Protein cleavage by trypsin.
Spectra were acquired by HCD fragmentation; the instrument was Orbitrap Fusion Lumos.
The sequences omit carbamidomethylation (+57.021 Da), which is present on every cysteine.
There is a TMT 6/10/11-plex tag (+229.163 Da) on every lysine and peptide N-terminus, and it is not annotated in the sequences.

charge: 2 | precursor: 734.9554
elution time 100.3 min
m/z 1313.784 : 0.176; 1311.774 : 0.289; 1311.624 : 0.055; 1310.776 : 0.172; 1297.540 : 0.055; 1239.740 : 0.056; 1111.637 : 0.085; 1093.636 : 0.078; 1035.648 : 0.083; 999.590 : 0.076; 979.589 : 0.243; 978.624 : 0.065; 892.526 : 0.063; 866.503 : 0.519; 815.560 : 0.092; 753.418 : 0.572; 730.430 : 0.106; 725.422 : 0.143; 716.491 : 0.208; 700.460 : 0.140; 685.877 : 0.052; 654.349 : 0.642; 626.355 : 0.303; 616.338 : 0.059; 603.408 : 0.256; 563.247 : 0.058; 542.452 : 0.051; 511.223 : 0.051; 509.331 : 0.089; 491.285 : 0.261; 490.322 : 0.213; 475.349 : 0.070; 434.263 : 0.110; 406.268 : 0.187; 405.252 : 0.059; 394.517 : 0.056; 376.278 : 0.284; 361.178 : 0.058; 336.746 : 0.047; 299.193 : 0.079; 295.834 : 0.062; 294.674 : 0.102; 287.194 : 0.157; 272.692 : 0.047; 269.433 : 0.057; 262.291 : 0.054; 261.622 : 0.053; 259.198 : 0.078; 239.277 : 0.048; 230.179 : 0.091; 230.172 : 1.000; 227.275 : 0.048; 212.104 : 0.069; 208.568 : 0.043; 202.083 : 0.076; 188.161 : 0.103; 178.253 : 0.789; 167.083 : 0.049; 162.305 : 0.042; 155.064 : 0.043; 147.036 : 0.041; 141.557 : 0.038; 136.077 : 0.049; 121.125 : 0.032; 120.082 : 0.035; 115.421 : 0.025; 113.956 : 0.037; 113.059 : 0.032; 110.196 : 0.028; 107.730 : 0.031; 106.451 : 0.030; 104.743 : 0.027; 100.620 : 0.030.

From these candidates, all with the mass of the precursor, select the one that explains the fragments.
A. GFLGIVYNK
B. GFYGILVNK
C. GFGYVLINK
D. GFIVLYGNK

Answer: C
Ion types: b and y; matched: 7 for A, 9 for B, 15 for C and 7 for D.

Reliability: firm, 99%
Peak annotations:
376.278 y1
490.322 y2
603.408 y3
716.491 y4
815.560 y5
978.624 y6
1035.648 y7
287.194 b1
434.263 b2
491.285 b3
654.349 b4
753.418 b5
866.503 b6
979.589 b7
1093.636 b8
259.198 a1
406.268 a2
626.355 a4
725.422 a5
120.082 F immonium
136.077 Y immonium
230.172 tag ion